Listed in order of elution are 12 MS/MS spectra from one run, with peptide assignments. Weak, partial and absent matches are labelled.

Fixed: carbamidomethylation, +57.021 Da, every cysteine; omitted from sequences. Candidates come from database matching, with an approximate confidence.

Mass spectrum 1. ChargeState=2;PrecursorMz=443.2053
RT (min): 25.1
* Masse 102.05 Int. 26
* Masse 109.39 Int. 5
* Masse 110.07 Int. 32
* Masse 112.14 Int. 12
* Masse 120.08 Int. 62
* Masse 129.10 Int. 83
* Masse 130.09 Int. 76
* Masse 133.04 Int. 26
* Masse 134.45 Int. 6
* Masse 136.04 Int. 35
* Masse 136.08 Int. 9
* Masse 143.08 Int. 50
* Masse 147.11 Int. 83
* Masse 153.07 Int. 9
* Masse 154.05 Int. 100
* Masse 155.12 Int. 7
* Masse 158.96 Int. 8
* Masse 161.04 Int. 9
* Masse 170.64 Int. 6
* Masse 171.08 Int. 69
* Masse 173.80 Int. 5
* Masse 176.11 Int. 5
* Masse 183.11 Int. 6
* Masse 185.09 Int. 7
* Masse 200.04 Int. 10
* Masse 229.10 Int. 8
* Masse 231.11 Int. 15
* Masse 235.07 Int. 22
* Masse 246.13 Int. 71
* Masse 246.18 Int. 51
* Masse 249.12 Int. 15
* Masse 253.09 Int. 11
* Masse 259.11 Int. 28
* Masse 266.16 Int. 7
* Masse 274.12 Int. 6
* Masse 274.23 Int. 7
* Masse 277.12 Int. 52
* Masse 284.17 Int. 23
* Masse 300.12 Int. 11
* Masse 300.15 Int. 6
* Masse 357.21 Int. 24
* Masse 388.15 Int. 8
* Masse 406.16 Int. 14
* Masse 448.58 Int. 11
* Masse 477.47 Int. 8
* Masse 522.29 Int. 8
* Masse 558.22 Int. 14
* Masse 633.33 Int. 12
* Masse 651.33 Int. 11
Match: SM[Oxidation]EFEVK [likely, 70%] / anything else [long shot, 30%]
Ions assigned:
mz,ion
147.11,y1
246.18,y2
522.29,y4
651.33,y5
235.07,b2
129.10,y1-H2O
130.09,y1-NH3
357.21,y3-H2O
633.33,y5-H2O
171.08,b2-CH4SO
300.12,b3-CH4SO
406.16,int(EFE)
102.05,imm(E)
120.08,imm(F)

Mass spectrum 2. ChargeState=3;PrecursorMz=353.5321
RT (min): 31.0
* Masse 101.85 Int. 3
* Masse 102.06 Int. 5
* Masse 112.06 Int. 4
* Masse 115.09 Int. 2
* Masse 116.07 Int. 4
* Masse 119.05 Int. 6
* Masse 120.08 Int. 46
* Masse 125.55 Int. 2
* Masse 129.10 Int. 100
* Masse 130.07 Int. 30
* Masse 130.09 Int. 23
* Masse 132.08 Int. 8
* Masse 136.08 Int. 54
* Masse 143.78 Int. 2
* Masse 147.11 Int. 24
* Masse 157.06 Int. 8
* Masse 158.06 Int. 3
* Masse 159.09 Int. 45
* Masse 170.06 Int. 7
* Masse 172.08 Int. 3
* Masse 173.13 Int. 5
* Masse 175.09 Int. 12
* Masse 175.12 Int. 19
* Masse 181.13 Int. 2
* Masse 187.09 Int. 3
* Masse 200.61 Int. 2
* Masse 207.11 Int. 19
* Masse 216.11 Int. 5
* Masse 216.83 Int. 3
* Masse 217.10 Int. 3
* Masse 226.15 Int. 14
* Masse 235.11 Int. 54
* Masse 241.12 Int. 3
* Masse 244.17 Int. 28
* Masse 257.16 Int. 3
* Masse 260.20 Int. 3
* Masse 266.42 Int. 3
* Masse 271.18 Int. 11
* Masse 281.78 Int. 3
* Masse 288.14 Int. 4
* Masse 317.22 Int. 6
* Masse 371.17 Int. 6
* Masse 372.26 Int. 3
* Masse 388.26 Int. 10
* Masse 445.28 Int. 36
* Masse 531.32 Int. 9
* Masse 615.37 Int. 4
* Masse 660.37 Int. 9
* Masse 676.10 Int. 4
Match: KEWGWKPK [likely, 70%] / anything else [long shot, 30%]
Ions assigned:
mz,ion
147.11,y1
244.17,y2
372.26,y3
615.37,y5
129.10,y1-H2O
130.09,y1-NH3
226.15,y2-H2O
241.12,b2-NH3
102.06,imm(E)
159.09,imm(W)

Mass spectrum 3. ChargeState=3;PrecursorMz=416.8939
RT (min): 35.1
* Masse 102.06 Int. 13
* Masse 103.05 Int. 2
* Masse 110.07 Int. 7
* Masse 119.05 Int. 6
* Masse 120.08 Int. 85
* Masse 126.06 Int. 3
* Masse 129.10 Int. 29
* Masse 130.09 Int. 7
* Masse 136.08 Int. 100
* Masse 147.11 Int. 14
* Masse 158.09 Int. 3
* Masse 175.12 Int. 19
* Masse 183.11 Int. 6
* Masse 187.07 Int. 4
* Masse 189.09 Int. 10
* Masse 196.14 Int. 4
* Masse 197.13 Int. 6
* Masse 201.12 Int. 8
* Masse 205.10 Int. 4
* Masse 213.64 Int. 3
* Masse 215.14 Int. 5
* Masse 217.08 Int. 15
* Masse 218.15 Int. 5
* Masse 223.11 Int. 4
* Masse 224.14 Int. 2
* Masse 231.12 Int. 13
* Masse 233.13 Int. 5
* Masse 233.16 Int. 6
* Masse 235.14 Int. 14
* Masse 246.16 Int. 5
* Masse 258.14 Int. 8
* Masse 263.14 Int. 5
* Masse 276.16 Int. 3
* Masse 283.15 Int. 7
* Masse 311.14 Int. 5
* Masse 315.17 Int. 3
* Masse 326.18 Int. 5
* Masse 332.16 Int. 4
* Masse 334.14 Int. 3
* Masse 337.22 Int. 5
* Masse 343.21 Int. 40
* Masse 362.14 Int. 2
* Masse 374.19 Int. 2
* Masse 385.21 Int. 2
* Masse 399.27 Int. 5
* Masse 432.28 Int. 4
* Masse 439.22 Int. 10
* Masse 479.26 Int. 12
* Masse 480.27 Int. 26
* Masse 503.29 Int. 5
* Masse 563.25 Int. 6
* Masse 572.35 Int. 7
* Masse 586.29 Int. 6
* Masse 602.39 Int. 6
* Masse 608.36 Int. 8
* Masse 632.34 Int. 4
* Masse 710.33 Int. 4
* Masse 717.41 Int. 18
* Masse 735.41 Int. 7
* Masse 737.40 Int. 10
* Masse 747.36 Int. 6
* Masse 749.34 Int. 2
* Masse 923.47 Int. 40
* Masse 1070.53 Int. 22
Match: none found
Seems to contain ions of: VYSEIFGEEKHPAR/4 at m/z 416.21, with y1 175.12, y2 246.16, b2 263.14, y3 343.21, y4 480.27, y5 608.36, y6 737.40, y8 923.47

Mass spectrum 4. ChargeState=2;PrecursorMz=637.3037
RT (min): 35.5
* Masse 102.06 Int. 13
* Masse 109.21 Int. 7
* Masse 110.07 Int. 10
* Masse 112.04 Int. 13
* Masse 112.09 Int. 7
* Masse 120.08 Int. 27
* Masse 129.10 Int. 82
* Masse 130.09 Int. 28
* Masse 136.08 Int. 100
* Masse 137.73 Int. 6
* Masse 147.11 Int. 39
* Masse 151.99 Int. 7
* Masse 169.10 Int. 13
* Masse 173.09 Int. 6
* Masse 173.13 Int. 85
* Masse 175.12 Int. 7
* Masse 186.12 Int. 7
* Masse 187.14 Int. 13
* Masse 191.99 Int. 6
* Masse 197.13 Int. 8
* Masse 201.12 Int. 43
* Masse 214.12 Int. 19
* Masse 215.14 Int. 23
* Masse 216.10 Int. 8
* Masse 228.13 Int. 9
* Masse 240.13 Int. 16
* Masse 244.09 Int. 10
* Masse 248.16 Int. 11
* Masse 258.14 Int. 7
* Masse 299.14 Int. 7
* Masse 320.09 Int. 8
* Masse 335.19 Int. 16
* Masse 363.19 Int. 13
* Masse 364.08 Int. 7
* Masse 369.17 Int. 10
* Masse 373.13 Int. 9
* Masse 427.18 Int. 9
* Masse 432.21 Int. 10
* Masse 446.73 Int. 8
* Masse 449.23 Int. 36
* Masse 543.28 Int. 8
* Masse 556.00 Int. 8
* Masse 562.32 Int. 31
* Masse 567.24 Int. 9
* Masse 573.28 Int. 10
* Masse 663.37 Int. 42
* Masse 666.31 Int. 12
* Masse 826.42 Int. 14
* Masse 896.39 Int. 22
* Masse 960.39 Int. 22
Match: SLITEYGM[Oxidation]SEK [likely, 65%] / anything else [long shot, 35%]
Ions assigned:
mz,ion
147.11,y1
363.19,y3
567.24,y5
960.39,y8
201.12,b2
129.10,y1-H2O
130.09,y1-NH3
258.14,y2-H2O
666.31,y6-CH4SO
173.13,a2
102.06,imm(E)
136.08,imm(Y)

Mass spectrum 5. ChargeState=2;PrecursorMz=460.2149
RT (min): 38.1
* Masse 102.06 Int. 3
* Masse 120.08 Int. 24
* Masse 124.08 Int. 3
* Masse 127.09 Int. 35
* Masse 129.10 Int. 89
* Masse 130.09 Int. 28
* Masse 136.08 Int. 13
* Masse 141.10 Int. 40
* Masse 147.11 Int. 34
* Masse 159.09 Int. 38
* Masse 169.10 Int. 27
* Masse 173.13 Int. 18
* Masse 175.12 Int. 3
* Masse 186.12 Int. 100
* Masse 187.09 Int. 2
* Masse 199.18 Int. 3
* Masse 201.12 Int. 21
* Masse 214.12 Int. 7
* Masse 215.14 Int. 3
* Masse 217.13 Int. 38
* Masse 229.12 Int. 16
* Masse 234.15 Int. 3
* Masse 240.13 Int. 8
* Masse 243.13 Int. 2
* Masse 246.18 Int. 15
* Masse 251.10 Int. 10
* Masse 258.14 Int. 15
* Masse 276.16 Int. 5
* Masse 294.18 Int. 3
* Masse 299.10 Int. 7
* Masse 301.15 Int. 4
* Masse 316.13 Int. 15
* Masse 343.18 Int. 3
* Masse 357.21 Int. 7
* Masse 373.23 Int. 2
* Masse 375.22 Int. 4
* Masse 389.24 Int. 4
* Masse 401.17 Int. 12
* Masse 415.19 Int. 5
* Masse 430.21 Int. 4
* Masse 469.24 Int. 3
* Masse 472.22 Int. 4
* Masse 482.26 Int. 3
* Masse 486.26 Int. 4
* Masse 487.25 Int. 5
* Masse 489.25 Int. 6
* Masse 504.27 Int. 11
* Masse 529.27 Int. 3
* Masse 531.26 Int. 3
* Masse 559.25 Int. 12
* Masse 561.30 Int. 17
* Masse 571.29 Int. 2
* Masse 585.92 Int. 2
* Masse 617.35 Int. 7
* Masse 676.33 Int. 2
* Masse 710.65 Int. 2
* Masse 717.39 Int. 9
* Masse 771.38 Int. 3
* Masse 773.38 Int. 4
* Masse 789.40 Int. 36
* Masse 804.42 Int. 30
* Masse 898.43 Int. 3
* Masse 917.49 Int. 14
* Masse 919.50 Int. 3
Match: none found

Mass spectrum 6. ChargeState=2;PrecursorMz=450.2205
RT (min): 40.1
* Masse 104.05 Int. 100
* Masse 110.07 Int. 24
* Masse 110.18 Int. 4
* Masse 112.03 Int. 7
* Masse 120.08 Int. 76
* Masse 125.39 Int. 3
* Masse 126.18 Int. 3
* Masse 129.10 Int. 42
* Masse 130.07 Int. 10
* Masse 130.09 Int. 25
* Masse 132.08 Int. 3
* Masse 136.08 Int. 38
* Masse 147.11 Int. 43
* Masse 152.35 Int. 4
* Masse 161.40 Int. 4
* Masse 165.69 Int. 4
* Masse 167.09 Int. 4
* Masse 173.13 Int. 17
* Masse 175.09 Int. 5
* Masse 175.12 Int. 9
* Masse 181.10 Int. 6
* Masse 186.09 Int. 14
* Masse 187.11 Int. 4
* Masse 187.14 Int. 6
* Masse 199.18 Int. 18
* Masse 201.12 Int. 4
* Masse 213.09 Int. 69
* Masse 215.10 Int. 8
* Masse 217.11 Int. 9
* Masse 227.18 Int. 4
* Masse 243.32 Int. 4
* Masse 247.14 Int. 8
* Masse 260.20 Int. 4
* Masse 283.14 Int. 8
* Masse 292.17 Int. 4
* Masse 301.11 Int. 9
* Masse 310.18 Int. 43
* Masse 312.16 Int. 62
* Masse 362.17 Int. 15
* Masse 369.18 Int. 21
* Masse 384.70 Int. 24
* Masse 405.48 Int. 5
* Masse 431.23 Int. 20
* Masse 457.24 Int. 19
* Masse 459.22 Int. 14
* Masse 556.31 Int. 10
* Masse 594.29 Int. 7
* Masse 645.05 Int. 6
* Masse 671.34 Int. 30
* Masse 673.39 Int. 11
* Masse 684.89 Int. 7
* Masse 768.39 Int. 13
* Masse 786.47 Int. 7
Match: MPDVFYK [near certain, 98%]
Cleavages seen: 6 of 6
Ions assigned:
mz,ion
147.11,y1
310.18,y2
457.24,y3
556.31,y4
671.34,y5
768.39,y6
384.70,y6^2+
129.10,y1-H2O
130.09,y1-NH3
292.17,y2-H2O
187.11,int(DV-CO)
213.09,int(PD)
215.10,int(DV)
247.14,int(VF)
312.16,int(PDV)
362.17,int(DVF)
459.22,int(PDVF)
104.05,imm(M)
120.08,imm(F)
136.08,imm(Y)

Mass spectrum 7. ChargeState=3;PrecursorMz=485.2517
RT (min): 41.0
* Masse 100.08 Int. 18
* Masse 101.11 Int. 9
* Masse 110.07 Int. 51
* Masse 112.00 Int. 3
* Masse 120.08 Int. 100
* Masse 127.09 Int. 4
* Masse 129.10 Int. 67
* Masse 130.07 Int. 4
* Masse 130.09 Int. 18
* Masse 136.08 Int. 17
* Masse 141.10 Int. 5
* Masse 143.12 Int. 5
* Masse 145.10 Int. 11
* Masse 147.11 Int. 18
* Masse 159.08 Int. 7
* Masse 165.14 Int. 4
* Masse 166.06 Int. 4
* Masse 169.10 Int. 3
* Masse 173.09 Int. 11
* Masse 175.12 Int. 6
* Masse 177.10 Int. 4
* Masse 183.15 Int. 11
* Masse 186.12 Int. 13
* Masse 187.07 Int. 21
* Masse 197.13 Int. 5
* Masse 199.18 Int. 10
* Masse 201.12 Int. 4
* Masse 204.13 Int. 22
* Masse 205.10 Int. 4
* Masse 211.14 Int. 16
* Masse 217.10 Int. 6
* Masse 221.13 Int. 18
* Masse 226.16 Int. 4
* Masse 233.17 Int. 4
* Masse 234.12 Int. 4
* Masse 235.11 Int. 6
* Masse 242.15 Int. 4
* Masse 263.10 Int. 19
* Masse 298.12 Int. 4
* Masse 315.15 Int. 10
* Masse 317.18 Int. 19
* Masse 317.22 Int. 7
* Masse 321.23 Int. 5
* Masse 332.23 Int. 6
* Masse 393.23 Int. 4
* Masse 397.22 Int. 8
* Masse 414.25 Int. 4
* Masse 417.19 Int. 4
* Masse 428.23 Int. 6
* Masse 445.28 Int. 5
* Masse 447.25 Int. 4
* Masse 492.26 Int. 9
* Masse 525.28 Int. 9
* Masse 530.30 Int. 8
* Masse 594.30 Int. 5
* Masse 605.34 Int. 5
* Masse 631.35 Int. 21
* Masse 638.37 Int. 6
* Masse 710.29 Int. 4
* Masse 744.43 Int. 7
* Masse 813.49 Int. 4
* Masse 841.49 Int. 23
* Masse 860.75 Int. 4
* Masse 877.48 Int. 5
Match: ATFDAAGLLM[Oxidation]DGKK [likely, 80%] / anything else [long shot, 20%]
Ions assigned:
mz,ion
147.11,y1
332.23,y3
447.25,y4
594.30,y5
877.48,y8
173.09,b2
129.10,y1-H2O
130.09,y1-NH3
530.30,y5-CH4SO
813.49,y8-CH4SO
145.10,a2
242.15,int(AGL)
101.11,imm(K)
120.08,imm(F)
Likely also present: KPLWQLGK/2 at m/z 485.30, with y2 204.13, b2 226.16, y3 317.22, y4 445.28, y5 631.35, y7 841.49

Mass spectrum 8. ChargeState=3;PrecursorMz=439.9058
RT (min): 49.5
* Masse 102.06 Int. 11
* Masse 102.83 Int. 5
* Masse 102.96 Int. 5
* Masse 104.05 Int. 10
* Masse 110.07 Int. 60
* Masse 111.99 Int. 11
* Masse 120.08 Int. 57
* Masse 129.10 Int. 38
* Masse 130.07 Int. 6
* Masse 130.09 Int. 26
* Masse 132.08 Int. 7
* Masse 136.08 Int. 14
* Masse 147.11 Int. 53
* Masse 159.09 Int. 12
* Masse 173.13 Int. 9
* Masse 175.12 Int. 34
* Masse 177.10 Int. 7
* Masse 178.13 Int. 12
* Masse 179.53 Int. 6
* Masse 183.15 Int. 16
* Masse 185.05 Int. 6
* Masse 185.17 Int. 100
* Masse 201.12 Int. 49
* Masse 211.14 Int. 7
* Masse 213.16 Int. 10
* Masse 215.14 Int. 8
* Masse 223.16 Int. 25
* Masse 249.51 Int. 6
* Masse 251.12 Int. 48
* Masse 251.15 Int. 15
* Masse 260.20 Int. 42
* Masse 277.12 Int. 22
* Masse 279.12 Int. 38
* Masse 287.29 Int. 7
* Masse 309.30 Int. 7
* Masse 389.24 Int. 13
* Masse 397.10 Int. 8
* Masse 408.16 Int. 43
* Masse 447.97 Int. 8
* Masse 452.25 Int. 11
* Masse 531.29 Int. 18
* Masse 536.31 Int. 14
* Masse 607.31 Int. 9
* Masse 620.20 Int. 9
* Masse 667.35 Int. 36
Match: not identified

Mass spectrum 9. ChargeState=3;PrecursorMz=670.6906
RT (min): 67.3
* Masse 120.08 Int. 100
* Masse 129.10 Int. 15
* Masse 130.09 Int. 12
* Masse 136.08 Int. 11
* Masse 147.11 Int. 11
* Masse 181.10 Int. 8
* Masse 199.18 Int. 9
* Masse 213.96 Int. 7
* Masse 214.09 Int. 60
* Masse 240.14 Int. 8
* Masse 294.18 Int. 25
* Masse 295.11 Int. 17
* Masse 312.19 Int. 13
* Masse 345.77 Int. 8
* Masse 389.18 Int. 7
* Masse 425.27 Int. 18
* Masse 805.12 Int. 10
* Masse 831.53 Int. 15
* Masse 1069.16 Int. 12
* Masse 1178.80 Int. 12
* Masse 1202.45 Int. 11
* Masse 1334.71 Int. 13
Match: no peptide assigned

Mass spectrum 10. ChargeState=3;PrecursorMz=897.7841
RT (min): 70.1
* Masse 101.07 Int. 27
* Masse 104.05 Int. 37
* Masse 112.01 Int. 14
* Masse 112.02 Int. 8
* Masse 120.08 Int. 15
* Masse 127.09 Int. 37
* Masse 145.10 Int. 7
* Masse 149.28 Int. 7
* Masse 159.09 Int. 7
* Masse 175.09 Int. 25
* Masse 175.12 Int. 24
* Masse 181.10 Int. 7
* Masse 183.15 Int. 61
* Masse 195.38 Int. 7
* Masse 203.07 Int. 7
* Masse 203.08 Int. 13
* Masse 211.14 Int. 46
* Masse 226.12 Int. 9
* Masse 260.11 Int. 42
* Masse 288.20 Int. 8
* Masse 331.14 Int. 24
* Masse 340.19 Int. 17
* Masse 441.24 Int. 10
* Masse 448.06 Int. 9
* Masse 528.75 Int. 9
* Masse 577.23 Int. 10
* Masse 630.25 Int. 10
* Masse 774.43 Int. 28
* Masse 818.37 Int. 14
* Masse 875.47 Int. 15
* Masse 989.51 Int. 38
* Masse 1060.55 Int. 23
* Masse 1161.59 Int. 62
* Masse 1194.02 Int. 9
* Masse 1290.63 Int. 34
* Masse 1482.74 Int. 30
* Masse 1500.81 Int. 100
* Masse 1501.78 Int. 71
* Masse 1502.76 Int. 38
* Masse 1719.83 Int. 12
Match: unidentified
Seems to contain ions of: AMSDATAVAMQIPLETANTCLNVLR/3 at m/z 897.45, with y1 175.12, b2 203.08, y2 288.20, b6 577.23, y6 774.43, b9 818.37, y7 875.47, y9 1060.55

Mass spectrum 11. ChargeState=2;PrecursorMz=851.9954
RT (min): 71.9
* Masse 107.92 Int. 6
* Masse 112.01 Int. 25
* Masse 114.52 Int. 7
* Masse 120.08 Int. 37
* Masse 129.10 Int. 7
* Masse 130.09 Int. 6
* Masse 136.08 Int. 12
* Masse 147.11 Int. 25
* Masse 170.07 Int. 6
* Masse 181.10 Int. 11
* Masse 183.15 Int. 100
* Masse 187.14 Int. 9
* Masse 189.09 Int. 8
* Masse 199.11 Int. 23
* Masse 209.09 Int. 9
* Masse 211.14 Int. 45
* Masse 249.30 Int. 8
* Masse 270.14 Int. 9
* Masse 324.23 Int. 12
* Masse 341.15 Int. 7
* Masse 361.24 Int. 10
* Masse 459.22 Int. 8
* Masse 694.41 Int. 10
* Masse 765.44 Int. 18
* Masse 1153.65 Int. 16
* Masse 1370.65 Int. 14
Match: EPLPILFQAGYLTIK [very likely, 90%]
Cleavages seen: 5 of 14
Ions assigned:
mz,ion
147.11,y1
361.24,y3
694.41,y6
765.44,y7
1153.65,y10
129.10,y1-H2O
130.09,y1-NH3
209.09,b2-H2O
199.11,a2
324.23,int(LPI)
120.08,imm(F)
136.08,imm(Y)

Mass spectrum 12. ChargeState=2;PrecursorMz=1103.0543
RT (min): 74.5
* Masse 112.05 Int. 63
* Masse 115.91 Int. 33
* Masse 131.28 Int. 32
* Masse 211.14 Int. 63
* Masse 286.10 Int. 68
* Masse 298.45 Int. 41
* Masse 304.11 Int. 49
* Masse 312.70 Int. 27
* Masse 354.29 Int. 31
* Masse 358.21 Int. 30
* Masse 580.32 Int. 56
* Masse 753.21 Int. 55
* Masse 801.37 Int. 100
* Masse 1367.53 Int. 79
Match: none found

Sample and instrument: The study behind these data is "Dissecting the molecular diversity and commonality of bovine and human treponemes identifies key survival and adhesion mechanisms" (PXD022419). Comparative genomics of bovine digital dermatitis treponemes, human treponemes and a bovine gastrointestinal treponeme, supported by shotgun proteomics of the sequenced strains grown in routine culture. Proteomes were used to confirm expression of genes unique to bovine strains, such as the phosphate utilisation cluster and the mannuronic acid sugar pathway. The sample: organism: Treponema pedis; material: cell pellet. Protease used: trypsin. Run on Q Exactive.